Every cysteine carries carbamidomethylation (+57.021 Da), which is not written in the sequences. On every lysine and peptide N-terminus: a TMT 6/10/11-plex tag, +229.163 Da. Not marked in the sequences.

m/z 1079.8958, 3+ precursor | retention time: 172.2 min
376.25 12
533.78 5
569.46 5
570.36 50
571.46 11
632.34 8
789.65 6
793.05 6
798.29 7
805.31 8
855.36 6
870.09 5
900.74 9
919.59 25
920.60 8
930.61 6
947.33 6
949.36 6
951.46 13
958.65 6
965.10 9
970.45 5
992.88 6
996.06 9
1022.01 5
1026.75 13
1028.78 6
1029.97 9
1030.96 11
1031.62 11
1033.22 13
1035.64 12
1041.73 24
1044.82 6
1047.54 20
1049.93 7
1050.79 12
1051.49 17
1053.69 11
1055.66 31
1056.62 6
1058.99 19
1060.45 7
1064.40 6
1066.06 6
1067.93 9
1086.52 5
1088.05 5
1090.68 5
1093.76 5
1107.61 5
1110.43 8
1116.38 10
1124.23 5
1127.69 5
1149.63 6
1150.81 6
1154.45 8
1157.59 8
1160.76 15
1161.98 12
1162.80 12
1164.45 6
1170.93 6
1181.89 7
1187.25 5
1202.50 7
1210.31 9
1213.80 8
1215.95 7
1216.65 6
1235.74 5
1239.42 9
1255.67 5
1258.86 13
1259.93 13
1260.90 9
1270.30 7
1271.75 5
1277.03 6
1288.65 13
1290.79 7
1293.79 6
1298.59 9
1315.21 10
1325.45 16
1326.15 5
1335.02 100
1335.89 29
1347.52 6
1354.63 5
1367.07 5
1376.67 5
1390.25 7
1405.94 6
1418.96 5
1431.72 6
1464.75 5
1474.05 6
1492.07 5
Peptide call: ASSTTELPPEYLTS(+79.97)PLSQQSQLPPK (confidence 55%); or ASSTTELPPEYLTSPLS(+79.97)QQSQLPPK (confidence 15%); or ASSTTELPPEYLT(+79.97)SPLSQQSQLPPK (confidence 10%); or ASSTTELPPEY(+79.97)LTSPLSQQSQLPPK (confidence 5%); or anything else (confidence 15%)
Same sequence; the site is what is uncertain.
Protein match: Hepatocyte growth factor-regulated tyrosine kinase substrate (Hgs, Q99LI8)
Taxon: Mus musculus
Neutral mass: 3236.666 Da
Fragment assignments (best match): 376.25 y1, 570.36 y3, 1026.75 y7, 1216.65 y19^2+, 919.59 b7, 1335.02 b22^2+, 1047.54 precursor-98^3+, 571.46 y3 isotope, 920.60 b7 isotope

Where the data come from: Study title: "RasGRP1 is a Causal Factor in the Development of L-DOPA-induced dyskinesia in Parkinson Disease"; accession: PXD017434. The sample comes from Mus musculus. Peptides were produced with trypsin as the protease. The mass spectrometer used was Orbitrap Fusion, with CID as the fragmentation method. Fragment tolerance: 0.5 m/z.